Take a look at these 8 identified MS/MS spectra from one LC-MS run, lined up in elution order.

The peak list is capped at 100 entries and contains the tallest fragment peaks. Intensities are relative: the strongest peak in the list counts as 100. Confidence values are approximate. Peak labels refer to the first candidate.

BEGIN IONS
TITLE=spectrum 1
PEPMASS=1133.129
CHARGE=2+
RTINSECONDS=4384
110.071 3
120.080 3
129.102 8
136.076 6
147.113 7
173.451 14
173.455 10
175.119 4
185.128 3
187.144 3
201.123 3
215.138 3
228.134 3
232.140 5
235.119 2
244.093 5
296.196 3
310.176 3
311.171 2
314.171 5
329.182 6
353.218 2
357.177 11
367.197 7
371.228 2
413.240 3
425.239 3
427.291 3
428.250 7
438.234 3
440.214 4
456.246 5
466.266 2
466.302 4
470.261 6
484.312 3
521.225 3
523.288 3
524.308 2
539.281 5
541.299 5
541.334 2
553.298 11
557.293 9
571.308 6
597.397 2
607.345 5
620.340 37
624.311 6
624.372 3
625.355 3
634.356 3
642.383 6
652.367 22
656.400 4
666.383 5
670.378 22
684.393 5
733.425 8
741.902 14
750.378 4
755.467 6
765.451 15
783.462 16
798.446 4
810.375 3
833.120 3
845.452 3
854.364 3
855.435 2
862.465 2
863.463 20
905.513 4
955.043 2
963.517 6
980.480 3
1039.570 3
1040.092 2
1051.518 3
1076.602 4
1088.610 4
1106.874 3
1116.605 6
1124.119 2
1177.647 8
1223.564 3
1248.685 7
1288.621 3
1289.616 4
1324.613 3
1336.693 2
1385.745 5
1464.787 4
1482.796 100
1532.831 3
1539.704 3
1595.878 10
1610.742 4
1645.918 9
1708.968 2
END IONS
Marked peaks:
- y1, 147.11
- y2, 310.18
- y3, 367.20
- y4, 466.27
- y5, 523.29
- y6, 620.34
- y7, 733.43
- y8, 862.47
- y9, 963.52
- y10, 1076.60
- y11, 1177.65
- y12, 1248.69
- y13, 1385.75
- y14, 1482.80
- y14^2, 741.90
- y15, 1595.88
- y15^2, 798.45
- y16, 1708.97
- y17^2, 905.51
- y18^2, 955.04
- y20^2, 1040.09
- b3, 244.09
- b4, 357.18
- b5, 456.25
- b6, 557.29
- b7, 670.38
- b8, 783.46
- b11, 1088.61
- b15, 1532.83
- b16, 1645.92
- y1-H2O, 129.10
- y14-H2O, 1464.79
- b5-H2O, 438.23
- b6-H2O, 539.28
- b7-H2O, 652.37
- b8-H2O, 765.45
- a4, 329.18
- a5, 428.25
- a7, 642.38
- a8, 755.47
- parent-H2O^2, 1124.12
- internal TL-CO, 187.14
- internal VT, 201.12
- internal TL, 215.14
- internal PH, 235.12
- internal PGVG, 311.17
- internal GIVT, 371.23
- internal IVTL, 427.29
- Imm-H, 110.07
- Imm-Y, 136.08
Possible identities:
- GEGIVTLIPHATLTELPGVGYK (confidence 99%)
PTMs: none
Order not fixed by the main ion series: G1-E2

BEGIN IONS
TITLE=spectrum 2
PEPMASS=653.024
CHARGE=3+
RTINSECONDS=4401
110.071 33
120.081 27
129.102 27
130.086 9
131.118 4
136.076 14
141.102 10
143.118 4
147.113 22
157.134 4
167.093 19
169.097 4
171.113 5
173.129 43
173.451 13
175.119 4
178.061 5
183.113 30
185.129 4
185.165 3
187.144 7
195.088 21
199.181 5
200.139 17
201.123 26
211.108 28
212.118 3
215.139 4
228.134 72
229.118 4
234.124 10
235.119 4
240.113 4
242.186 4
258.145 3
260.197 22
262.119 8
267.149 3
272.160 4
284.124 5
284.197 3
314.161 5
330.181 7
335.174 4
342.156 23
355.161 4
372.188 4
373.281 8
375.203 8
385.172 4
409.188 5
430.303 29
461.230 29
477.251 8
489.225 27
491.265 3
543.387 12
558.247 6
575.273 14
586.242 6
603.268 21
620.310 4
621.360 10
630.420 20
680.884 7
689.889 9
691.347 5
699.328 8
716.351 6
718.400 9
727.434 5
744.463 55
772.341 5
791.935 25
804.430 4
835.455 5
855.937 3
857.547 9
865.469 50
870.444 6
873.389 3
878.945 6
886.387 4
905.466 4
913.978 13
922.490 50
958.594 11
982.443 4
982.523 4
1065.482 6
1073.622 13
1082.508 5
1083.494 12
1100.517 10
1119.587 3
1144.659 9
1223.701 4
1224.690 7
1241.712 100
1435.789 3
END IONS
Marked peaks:
- y1, 147.11
- y2, 260.20
- y3, 373.28
- y3^2, 187.14
- y4, 430.30
- y5, 543.39
- y6, 630.42
- y7, 744.46
- y8, 857.55
- y9, 958.59
- y10, 1073.62
- y11, 1144.66
- y12, 1241.71
- y12^2, 621.36
- y13^2, 689.89
- y14, 1435.79
- y14^2, 718.40
- y15^2, 791.94
- y16^2, 865.47
- y17^2, 922.49
- b2, 228.13
- b3, 375.20
- b6, 716.35
- b10, 1100.52
- y1-H2O, 129.10
- y1-NH3, 130.09
- y2-H2O, 242.19
- y7-NH3, 727.43
- y12-H2O, 1223.70
- y12-NH3, 1224.69
- y13-H2O^2, 680.88
- y17-NH3^2, 913.98
- b2-NH3, 211.11
- b6-NH3, 699.33
- b9-NH3, 982.44
- b10-H2O, 1082.51
- b10-NH3, 1083.49
- a2, 200.14
- internal PA-CO, 141.10
- internal IG-CO, 143.12
- internal GH-CO, 167.09
- internal PA, 169.10
- internal IG, 171.11
- internal SI-CO, 173.13
- internal SI-H2O, 183.11
- internal GH, 195.09
- internal SI, 201.12
- internal TI, 215.14
- internal NF-CO, 234.12
- internal HP, 235.12
- internal SIG, 258.15
- internal NF, 262.12
- internal PAD, 284.12
- internal IGL, 284.20
- internal FGH, 342.16
- internal NSIG, 372.19
- internal PADT, 385.17
- internal NFF, 409.19
- internal FFGH, 489.23
- Imm-H, 110.07
- Imm-F, 120.08
Possible identities:
- INFFGHPADTINSIGLLK (confidence 99%)
PTMs: none
Order not fixed by the main ion series: none

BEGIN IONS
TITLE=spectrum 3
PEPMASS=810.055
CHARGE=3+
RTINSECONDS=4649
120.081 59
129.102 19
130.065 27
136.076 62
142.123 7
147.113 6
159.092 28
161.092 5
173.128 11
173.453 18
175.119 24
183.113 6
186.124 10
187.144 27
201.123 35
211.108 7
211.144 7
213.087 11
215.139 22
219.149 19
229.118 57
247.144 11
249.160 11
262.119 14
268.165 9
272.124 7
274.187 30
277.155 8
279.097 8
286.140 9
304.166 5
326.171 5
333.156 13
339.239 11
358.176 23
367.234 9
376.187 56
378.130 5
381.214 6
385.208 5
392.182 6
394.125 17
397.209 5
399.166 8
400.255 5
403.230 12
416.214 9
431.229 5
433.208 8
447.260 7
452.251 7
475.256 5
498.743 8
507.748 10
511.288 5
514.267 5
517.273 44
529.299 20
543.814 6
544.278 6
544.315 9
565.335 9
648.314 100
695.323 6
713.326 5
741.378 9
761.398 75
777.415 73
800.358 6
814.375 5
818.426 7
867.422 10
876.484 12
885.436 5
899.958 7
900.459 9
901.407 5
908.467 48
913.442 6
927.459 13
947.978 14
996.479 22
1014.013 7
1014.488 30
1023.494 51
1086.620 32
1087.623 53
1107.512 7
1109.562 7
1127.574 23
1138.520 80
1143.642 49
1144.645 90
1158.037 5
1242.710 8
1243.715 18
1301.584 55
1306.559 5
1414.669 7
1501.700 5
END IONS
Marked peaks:
- y1, 175.12
- y2, 274.19
- y3, 403.23
- y4, 517.27
- y5, 648.31
- y6, 761.40
- y7, 908.47
- y8, 1023.49
- y9, 1138.52
- y10, 1301.58
- y11, 1414.67
- y12, 1501.70
- y18^2, 1107.51
- y19^2, 1158.04
- b2, 215.14
- b4, 400.26
- b5, 529.30
- b7, 741.38
- b8, 927.46
- b9, 1014.49
- b9^2, 507.75
- b10, 1127.57
- b5-H2O, 511.29
- b9-H2O, 996.48
- b9-H2O^2, 498.74
- b10-H2O, 1109.56
- a2, 187.14
- internal SL-CO, 173.13
- internal SL-H2O, 183.11
- internal GK, 186.12
- internal SL, 201.12
- internal PD, 213.09
- internal LY-CO, 249.16
- internal LY, 277.16
- internal YD, 279.10
- internal DDF, 378.13
- internal LYD, 392.18
- internal YDD, 394.13
- internal PDW, 399.17
- internal TGKE, 416.21
- Imm-F, 120.08
- Imm-Y, 136.08
- Imm-W, 159.09
Possible identities:
- ITGKEPDWSLYDDFLMNEVR (confidence 99%)
PTMs: none
Order not fixed by the main ion series: G3-K4, P6-D7
Likely interfering peptide: EVFVGPLVPDIAFSK [z=2] - y1 147.11, b2 229.12, b3 376.19, y3 381.21, y4 452.25, b4 475.26, y5 565.34, y7 777.42, y8 876.48, y10 1086.62, y11 1143.64, y12 1242.71

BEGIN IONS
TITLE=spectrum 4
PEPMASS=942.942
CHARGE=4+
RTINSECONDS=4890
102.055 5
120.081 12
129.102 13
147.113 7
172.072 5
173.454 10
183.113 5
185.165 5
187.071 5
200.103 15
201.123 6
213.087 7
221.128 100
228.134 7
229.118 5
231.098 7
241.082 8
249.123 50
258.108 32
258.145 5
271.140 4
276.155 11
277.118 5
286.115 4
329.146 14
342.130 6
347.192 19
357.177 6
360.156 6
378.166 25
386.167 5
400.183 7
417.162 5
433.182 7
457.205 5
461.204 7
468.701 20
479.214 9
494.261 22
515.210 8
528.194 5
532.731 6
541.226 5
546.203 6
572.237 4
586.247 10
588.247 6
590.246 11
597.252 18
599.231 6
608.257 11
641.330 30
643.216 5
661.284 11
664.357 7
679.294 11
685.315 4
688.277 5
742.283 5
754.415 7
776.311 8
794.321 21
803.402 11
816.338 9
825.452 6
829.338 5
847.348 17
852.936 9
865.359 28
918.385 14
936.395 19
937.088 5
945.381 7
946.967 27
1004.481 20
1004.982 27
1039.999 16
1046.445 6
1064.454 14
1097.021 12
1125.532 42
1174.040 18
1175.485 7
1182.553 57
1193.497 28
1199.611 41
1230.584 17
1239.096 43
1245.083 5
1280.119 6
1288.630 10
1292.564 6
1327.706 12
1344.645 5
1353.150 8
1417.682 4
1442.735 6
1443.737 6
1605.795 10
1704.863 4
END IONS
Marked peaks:
- y1, 147.11
- y2, 276.16
- y3, 347.19
- y4, 494.26
- y5, 641.33
- y6, 754.42
- y7, 825.45
- y10, 1199.61
- y11, 1327.71
- y11^2, 664.36
- y12, 1442.74
- y13, 1605.80
- y13^2, 803.40
- y14, 1704.86
- y14^2, 852.94
- y16^2, 946.97
- y17^2, 1004.48
- y18^2, 1040.00
- y19^2, 1097.02
- y20^2, 1125.53
- y21^2, 1182.55
- y22^2, 1239.10
- y23^2, 1288.63
- y24^2, 1353.15
- b2, 249.12
- b3, 378.17
- b4, 479.21
- b5, 608.26
- b6, 679.29
- b7, 794.32
- b8, 865.36
- b9, 936.40
- b10, 1064.45
- b11, 1193.50
- b12, 1292.56
- y1-H2O, 129.10
- y2-H2O, 258.15
- y21-NH3^2, 1174.04
- y22-NH3^2, 1230.58
- y23-NH3^2, 1280.12
- y24-NH3^2, 1344.65
- b3-H2O, 360.16
- b4-H2O, 461.20
- b5-H2O, 590.25
- b6-H2O, 661.28
- b7-H2O, 776.31
- b8-H2O, 847.35
- b9-H2O, 918.39
- b10-H2O, 1046.45
- b11-H2O, 1175.49
- a2, 221.13
- internal NG, 172.07
- internal AD, 187.07
- internal AQ, 200.10
- internal EV-CO, 201.12
- internal ET-H2O, 213.09
- internal LN, 228.13
- internal EV, 229.12
- internal ET, 231.10
- internal QE, 258.11
- internal AAQ, 271.14
- internal FE, 277.12
- internal NGN, 286.12
- internal AQE, 329.15
- internal QEV, 357.18
- internal DAAQ, 386.17
- internal AAQE, 400.18
- internal TEAD, 417.16
- Imm-E, 102.06
- Imm-F, 120.08
- y17^2 M+1, 1004.98
- y12 M+1, 1443.74
Possible identities:
- TFETEADAAQEVLNGNADGMVYDKPYNAIFFAEK (confidence 99%)
PTMs: none
Order not fixed by the main ion series: T1-F2, G19-M20, P25-N27

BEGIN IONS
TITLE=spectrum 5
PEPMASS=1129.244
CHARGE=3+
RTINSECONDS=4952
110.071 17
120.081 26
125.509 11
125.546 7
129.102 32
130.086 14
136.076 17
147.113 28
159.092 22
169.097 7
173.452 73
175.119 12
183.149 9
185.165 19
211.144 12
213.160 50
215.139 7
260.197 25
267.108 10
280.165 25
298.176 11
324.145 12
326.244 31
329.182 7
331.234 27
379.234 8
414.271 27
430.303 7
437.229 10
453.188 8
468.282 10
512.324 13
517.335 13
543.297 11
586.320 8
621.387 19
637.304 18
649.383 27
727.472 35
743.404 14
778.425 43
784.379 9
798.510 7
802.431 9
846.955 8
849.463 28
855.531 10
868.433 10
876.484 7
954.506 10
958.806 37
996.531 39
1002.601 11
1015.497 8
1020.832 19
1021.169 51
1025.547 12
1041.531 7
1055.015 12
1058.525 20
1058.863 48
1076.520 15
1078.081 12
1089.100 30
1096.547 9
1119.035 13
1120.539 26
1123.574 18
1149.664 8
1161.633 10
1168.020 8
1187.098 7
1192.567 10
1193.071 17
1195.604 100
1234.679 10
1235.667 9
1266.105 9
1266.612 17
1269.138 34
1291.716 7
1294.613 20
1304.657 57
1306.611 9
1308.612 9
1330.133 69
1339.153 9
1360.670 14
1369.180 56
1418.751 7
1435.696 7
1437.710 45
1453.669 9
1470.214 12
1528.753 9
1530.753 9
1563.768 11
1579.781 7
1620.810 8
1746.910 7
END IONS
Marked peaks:
- y1, 147.11
- y2, 260.20
- y3, 331.23
- y4, 430.30
- y5, 517.34
- y7, 727.47
- y8, 798.51
- y9, 855.53
- y10, 1002.60
- y11, 1149.66
- y15^2, 846.96
- y19^2, 1096.55
- y21^2, 1195.60
- y22^2, 1269.14
- y23^2, 1304.66
- y24^2, 1369.18
- y25^2, 1437.71
- y26^2, 1530.75
- y26^3, 1020.83
- y27^3, 1058.53
- b2, 213.16
- b3, 326.24
- b4, 512.32
- b5, 649.38
- b6, 778.43
- b7, 849.46
- b8, 996.53
- b18^2, 1119.04
- b19^2, 1192.57
- b20^2, 1266.11
- b21^2, 1294.61
- b22^2, 1330.13
- b27^2, 1563.77
- y1-H2O, 129.10
- y1-NH3, 130.09
- y21-NH3^2, 1187.10
- y24-NH3^2, 1360.67
- b25-NH3^2, 1470.21
- a2, 185.17
- a5, 621.39
- parent-NH3^3, 1123.57
- internal AP, 169.10
- internal PL-CO, 183.15
- internal PL, 211.14
- internal HE, 267.11
- internal PLS-H2O, 280.17
- internal PLS, 298.18
- internal WH, 324.15
- internal LWH, 437.23
- internal WHE, 453.19
- internal PLSVA, 468.28
- Imm-H, 110.07
- Imm-F, 120.08
- Imm-W, 159.09
- y26^3 M+1, 1021.17
- y27^3 M+1, 1058.86
- b19^2 M+1, 1193.07
- b20^2 M+1, 1266.61
Possible identities:
- LVLWHEAFPTQQNEREEEFFGAPLSVALK (confidence 99%)
PTMs: none
Order not fixed by the main ion series: L1-V2, P9-T10, Q11-E14, R15-E18, P23-L24

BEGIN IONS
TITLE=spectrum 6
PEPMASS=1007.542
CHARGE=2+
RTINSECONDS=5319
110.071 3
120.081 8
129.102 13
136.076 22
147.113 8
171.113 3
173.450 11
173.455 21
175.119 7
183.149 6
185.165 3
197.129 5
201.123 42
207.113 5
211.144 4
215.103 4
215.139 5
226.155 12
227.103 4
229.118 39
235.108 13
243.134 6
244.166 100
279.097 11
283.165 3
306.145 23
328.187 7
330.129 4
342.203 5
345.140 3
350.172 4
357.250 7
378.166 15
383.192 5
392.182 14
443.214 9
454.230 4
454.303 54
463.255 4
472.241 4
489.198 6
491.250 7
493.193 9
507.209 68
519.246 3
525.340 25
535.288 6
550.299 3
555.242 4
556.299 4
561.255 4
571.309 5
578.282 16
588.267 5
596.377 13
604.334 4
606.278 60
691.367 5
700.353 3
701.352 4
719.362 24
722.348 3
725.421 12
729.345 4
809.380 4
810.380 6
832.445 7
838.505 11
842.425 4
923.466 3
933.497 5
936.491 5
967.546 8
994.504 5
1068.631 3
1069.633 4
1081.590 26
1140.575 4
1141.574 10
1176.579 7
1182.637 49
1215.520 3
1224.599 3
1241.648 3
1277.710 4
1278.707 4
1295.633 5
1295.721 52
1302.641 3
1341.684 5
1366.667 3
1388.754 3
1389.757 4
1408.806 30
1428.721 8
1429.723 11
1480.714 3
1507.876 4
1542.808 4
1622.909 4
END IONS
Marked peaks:
- y1, 147.11
- y2, 244.17
- y3, 357.25
- y4, 454.30
- y5, 525.34
- y6, 596.38
- y7, 725.42
- y8, 838.51
- y9, 967.55
- y10, 1081.59
- y11, 1182.64
- y12, 1295.72
- y13, 1408.81
- y14, 1507.88
- y15, 1622.91
- b2, 229.12
- b3, 392.18
- b4, 507.21
- b5, 606.28
- b6, 719.36
- b7, 832.45
- b8, 933.50
- b10, 1176.58
- y1-H2O, 129.10
- y2-H2O, 226.16
- y12-H2O, 1277.71
- b4-H2O, 489.20
- b5-H2O, 588.27
- b6-H2O, 701.35
- a2, 201.12
- a5, 578.28
- a6, 691.37
- internal PI-CO, 183.15
- internal LT-H2O, 197.13
- internal PI, 211.14
- internal DV, 215.10
- internal LT, 215.14
- internal EI, 243.13
- internal YD, 279.10
- internal DVI, 328.19
- internal TNE, 345.14
- internal YDV, 378.17
- internal EIEA, 443.21
- internal IYDV, 491.25
- Imm-Y, 136.08
- y12-H2O M+1, 1278.71
Possible identities:
- DIYDVILTNEIEAAPIPK (confidence 99%)
PTMs: none
Order not fixed by the main ion series: D1-I2

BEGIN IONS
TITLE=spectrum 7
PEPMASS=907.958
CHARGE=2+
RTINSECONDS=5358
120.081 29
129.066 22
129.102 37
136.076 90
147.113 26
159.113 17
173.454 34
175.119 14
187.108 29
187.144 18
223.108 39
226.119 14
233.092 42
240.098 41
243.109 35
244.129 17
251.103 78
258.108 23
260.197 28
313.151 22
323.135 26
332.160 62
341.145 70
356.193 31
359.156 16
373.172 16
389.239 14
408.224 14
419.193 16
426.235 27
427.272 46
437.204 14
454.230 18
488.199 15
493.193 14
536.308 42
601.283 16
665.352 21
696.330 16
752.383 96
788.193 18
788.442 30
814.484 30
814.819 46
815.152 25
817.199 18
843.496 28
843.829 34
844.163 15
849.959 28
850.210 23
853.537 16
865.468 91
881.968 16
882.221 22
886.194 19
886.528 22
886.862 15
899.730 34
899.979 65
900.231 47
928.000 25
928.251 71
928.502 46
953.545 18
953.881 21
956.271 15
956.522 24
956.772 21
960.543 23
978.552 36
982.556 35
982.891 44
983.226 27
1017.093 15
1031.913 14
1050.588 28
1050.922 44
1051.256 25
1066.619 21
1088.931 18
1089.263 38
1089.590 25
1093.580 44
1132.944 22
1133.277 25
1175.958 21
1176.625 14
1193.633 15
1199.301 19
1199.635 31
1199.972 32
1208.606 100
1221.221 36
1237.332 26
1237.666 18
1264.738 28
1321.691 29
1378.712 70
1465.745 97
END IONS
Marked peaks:
- y1, 147.11
- y2, 260.20
- y3, 389.24
- y4, 536.31
- y5, 665.35
- y6, 752.38
- y7, 865.47
- y8, 978.55
- y9, 1093.58
- y10, 1208.61
- y11, 1321.69
- y12, 1378.71
- y13, 1465.75
- b2, 251.10
- b4, 437.20
- y1-H2O, 129.10
- y8-H2O, 960.54
- b2-H2O, 233.09
- b3-H2O, 332.16
- b4-H2O, 419.19
- a2, 223.11
- internal VSG-H2O, 226.12
- internal VSG, 244.13
- internal SGLD, 373.17
- internal SEFE, 493.19
- Imm-F, 120.08
- Imm-Y, 136.08
Possible identities:
- YSVSGLDDIISEFEIK (confidence 99%)
PTMs: none
Order not fixed by the main ion series: Y1-S2

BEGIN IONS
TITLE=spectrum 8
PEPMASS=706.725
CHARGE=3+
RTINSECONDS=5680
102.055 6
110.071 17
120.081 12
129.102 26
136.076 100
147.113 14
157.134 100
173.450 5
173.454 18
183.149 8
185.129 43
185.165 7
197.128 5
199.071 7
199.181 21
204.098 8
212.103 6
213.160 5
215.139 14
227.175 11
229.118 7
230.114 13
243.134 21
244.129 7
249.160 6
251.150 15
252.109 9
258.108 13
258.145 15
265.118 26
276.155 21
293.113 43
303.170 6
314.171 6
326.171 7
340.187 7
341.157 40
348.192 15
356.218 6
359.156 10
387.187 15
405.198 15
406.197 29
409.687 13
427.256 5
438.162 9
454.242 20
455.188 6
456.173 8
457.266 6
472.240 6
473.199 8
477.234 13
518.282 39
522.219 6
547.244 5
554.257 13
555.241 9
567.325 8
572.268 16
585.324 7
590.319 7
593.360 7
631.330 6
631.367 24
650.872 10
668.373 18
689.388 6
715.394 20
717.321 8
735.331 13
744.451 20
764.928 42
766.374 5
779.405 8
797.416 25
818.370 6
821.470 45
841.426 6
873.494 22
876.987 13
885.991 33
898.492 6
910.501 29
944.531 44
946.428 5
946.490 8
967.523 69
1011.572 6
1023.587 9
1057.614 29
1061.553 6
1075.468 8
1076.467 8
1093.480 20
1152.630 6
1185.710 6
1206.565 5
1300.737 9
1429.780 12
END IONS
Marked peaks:
- y1, 147.11
- y2, 276.16
- y3, 405.20
- y4, 518.28
- y5, 631.37
- y6, 744.45
- y7, 873.49
- y8, 944.53
- y9, 1057.61
- y10, 1185.71
- y10^2, 593.36
- y11, 1300.74
- y11^2, 650.87
- y12, 1429.78
- y12^2, 715.39
- y13^2, 764.93
- y14^2, 821.47
- y15^2, 885.99
- y16^2, 967.52
- b2, 185.13
- b3, 348.19
- b4, 477.23
- b5, 590.32
- b6, 689.39
- b9, 1061.55
- y1-H2O, 129.10
- y2-H2O, 258.15
- y3-H2O, 387.19
- y15-H2O^2, 876.99
- a2, 157.13
- internal LV-CO, 185.17
- internal LI-CO, 199.18
- internal LV, 213.16
- internal EL-CO, 215.14
- internal LI, 227.18
- internal VE, 229.12
- internal EL, 243.13
- internal DK, 244.13
- internal YE-CO, 265.12
- internal YE, 293.11
- internal LAE, 314.17
- internal ELI, 356.22
- internal LYE, 406.20
- internal LAEL, 427.26
- internal VEDK, 472.24
- Imm-E, 102.06
- Imm-Y, 136.08
Possible identities:
- ALYELVEDKLAELILEEK (confidence 99%)
PTMs: none
Order not fixed by the main ion series: A1-L2
Likely interfering peptide: QGASEVYTQEIIETILHNA [z=3] - y2 204.10, y3 341.16, y4 454.24, b5 473.20, y5 567.33, b6 572.27, y6 668.37, b7 735.33, y7 797.42, y8 910.50, y9 1023.59, b10 1093.48, y10 1152.63, b11 1206.57

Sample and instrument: Species listed for the study: Sulfurospirillum multivorans and Sulfurospirillum cavolei NBRC 109482. The sample: material: cells; extract: crude extract, short SDS gel cleanup. Protein digestion was performed with trypsin. Note that the data were acquired on Orbitrap Fusion with HCD fragmentation.